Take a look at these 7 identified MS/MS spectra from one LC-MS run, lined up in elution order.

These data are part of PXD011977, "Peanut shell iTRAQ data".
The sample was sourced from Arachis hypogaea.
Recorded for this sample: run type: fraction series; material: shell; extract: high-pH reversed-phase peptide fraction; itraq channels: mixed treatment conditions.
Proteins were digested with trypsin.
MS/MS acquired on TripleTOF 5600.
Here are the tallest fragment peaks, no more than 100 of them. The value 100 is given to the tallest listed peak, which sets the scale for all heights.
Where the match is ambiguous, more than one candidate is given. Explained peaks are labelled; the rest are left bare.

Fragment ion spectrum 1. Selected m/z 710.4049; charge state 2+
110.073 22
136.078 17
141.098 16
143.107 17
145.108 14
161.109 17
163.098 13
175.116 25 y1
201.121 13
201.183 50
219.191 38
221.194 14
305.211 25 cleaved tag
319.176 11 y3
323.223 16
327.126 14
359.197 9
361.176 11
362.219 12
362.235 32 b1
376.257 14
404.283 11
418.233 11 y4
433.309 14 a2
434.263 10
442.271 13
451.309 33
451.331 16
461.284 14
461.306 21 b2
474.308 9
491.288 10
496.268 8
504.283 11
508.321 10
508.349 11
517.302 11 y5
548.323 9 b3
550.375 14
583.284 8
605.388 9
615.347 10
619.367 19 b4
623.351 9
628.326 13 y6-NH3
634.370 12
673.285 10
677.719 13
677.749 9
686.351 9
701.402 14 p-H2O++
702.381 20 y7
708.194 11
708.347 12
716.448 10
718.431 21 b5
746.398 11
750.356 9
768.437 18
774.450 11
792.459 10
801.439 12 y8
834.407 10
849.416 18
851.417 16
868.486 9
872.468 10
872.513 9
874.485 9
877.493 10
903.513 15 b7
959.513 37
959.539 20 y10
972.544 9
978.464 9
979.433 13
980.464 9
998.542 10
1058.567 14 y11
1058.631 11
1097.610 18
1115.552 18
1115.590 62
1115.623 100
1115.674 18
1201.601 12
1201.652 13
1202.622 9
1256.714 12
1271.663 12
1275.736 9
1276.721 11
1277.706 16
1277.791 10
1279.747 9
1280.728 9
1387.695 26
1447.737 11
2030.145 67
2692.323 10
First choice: (itraq8)-GVSAVGQVVSGR
Probability correct: 0.90
Error: -13.8 ppm | Bond coverage: 9 of 11 | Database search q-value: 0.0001

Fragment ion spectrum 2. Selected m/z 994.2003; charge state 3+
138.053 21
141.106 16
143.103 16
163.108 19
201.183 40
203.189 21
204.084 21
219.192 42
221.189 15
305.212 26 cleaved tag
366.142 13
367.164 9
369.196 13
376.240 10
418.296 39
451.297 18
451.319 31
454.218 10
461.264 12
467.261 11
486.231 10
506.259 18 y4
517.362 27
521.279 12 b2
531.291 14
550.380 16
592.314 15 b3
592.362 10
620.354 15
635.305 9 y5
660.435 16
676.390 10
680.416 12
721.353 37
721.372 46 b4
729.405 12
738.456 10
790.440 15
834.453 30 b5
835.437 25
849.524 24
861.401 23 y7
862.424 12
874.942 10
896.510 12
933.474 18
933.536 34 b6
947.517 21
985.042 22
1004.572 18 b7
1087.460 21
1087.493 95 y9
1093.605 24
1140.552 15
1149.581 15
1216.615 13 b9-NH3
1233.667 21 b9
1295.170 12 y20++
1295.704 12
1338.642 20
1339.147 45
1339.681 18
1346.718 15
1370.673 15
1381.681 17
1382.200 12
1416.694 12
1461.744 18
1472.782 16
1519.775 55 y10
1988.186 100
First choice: (itraq8)-SEAELVATQLDK(itraq8)PEPEEETTR
Probability correct: 0.99
Error: +9.8 ppm | Bond coverage: 13 of 20 | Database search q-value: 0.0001

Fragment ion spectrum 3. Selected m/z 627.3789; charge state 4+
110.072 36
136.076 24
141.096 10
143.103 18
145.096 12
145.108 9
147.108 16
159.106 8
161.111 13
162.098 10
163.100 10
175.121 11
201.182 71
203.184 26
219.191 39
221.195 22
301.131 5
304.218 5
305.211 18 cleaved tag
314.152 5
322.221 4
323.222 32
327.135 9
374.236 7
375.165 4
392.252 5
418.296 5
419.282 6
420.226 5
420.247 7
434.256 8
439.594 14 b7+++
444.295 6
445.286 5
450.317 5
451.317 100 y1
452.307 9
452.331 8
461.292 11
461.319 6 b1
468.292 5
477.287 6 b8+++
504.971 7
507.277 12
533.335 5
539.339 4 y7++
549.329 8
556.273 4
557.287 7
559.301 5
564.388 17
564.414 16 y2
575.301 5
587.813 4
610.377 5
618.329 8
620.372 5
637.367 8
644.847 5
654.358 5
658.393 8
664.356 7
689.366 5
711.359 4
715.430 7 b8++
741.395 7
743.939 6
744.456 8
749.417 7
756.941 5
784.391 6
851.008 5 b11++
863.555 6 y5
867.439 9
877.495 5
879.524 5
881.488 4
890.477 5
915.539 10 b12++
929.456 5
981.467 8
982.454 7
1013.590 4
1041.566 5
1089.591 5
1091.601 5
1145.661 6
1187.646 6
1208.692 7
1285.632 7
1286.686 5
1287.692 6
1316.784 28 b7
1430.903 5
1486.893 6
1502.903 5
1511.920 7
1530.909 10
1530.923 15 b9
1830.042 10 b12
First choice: (itraq8)-RPK(itraq8)PGGDLTIGELLK(itraq8)
Probability correct: 0.99
Error: -21.7 ppm | Bond coverage: 9 of 14 | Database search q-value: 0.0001

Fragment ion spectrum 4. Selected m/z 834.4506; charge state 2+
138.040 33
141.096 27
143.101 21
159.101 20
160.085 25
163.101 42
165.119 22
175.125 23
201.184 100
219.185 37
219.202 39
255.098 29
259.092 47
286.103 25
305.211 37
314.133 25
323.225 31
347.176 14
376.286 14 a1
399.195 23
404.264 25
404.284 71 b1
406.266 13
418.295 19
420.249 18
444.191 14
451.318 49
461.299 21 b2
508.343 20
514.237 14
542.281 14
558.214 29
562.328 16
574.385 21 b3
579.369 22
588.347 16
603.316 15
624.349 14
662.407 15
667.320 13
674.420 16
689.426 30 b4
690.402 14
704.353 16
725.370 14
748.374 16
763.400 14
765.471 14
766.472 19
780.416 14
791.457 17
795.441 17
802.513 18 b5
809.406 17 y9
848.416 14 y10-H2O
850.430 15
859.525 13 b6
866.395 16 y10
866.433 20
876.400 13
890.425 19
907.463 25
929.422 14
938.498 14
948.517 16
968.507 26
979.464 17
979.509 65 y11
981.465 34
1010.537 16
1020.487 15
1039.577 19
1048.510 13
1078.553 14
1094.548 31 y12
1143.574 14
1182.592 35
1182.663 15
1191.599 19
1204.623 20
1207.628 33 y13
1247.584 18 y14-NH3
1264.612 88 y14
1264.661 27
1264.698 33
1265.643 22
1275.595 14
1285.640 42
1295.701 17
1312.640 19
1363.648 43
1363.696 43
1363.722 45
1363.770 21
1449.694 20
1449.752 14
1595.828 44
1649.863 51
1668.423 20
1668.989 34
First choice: (itraq8)-VGLDLGGGSGSFAAR
Probability correct: 0.90
Error: -4.7 ppm | Bond coverage: 6 of 14 | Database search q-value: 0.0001 | Protein's organism: Arachis hypogaea

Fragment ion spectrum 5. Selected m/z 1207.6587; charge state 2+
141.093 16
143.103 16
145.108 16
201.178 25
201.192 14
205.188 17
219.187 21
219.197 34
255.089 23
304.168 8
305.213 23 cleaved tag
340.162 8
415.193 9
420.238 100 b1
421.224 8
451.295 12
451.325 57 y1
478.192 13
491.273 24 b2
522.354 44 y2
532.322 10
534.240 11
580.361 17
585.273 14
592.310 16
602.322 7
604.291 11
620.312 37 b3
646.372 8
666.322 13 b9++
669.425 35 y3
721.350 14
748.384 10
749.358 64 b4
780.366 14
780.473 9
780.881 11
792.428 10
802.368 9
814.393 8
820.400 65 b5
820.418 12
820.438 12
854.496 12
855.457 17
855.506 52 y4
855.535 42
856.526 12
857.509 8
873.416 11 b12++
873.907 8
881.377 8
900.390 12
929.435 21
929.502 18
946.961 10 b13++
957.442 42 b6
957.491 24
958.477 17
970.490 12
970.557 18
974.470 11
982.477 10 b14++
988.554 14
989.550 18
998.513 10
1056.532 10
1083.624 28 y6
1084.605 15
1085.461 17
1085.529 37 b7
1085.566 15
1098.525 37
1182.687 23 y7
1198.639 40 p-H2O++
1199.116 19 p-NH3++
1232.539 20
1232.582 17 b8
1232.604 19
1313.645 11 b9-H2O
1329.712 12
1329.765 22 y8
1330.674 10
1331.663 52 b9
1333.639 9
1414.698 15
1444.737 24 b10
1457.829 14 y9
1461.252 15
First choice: (itraq8)-DAEEAHQFVLDWFAK(itraq8)
Probability correct: 0.99
Error: +20.7 ppm | Bond coverage: 14 of 14 | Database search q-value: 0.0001

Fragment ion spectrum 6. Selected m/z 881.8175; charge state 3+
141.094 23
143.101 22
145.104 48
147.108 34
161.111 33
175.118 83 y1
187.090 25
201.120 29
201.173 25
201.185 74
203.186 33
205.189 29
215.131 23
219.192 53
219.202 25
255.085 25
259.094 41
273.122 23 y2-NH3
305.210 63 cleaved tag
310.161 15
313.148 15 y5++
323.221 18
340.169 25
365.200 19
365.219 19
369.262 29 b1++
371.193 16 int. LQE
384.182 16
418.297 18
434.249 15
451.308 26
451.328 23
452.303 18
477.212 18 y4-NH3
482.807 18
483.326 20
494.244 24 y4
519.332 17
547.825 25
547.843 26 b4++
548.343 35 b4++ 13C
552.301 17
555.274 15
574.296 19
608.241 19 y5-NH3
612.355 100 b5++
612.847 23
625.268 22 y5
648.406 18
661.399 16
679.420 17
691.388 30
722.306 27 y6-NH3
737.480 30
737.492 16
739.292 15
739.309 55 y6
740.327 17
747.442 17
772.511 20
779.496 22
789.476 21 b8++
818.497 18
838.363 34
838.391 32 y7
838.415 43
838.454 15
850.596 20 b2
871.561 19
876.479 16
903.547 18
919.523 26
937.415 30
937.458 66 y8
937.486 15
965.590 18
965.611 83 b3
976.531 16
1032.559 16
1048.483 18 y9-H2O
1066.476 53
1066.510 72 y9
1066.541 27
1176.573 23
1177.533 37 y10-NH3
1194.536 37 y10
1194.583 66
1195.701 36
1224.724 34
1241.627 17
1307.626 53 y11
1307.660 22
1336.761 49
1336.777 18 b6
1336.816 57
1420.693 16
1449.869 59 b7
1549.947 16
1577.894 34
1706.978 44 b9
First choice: (itraq8)-K(itraq8)IDEELLQEVVNMGFDR
Probability correct: 0.90
Runners-up: (itraq8)-K(itraq8)IDEEILQEVVNMGFDR (confidence 0.10)
The I/L forms fit the peaks equally well.
Error: +4.1 ppm | Bond coverage: 14 of 16

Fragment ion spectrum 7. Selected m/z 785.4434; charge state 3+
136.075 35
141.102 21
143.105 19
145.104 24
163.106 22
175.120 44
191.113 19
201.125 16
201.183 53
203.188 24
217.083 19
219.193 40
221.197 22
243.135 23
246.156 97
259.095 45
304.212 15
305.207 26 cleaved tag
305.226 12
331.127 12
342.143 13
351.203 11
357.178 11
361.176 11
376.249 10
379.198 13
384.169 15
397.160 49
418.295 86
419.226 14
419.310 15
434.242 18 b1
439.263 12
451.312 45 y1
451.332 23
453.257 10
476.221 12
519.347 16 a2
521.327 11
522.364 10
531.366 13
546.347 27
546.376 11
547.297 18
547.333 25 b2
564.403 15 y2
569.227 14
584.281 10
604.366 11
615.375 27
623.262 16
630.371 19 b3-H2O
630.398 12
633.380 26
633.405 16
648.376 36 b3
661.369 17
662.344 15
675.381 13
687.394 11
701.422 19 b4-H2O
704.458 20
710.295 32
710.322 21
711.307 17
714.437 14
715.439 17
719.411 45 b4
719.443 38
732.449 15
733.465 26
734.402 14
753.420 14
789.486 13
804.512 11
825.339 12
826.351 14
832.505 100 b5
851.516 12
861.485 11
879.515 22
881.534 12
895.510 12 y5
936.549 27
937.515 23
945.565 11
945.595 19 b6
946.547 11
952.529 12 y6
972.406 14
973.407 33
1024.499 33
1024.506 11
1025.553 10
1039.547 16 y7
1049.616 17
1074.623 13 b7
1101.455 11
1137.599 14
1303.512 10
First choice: (itraq8)-ELTALLEQISGSDELK(itraq8)
Probability correct: 0.99
Error: -5.0 ppm | Bond coverage: 12 of 15 | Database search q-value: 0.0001 | Protein's organism: Arachis hypogaea
Probably mixed in: (itraq8)-LQSVFGLNSEFDSFDDAR/3 at m/z 784.38, with b2 546.347, b3 633.380, b4 732.449, b5 879.515, b7 1049.616